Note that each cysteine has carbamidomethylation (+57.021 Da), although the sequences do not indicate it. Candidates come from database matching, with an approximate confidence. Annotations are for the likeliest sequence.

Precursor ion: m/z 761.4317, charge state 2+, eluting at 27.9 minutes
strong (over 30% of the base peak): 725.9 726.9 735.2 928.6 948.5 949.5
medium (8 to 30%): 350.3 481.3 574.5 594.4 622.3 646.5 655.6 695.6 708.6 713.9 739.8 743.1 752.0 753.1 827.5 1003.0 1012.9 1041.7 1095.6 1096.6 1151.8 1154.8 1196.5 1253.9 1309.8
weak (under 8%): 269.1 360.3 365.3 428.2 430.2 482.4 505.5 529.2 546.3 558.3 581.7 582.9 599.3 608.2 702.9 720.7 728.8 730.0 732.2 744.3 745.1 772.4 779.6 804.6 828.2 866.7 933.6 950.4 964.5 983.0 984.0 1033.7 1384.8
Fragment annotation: 269.1 (b2) | 350.3 (b3-H2O) | 481.3 (b4) | 482.4 (b4 isotope) | 594.4 (b5) | 695.6 (b6) | 827.5 (y9) | 928.6 (y10) | 1041.7 (y11) | 1151.8 (b12) | 1154.8 (y12) | 1253.9 (y13) | 1384.8 (y14)
Candidate sequences:
1) HMVIITGGTGLAPVR (99%)
Precursor mass error: -0.6 ppm; Explained intensity: 25%; Bonds covered: 7 of 14

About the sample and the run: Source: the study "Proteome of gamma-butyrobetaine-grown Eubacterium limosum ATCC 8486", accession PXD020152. The sample analysed here came from Eubacterium limosum. Cells lysed (RIPA, urea/thiourea), TCA precipitated, reduced, alkylated, trypsin digested; online 2D LC (high-pH C18 in 8 fractions, then low-pH C18) on Orbitrap Fusion, data-dependent MS/MS. Experimental condition: strain: ATCC 8486; genome: CP019962.1; material: cells; treatment: gamma-butyrobetaine as growth substrate; dose: 50 mM; medium: defined anaerobic low salt medium. Peptides were generated by digestion with trypsin. Which instrument? Orbitrap Fusion. Fragment m/z values are accurate only to about 0.5.